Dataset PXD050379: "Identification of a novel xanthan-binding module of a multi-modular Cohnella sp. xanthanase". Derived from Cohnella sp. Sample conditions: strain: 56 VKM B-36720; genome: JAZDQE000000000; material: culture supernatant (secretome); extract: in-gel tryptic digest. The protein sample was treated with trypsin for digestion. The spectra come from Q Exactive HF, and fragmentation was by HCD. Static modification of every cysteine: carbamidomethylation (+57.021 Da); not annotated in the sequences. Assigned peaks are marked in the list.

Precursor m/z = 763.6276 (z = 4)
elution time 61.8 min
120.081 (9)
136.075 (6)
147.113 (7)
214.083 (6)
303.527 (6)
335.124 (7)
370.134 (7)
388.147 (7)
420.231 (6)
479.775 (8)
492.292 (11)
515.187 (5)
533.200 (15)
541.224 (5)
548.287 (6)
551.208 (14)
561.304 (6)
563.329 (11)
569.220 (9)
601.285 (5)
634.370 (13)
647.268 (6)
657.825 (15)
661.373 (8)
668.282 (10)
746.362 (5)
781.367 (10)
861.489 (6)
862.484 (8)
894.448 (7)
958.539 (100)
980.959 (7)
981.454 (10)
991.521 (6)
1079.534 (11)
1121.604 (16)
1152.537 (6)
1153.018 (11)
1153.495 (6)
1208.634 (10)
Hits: no confident match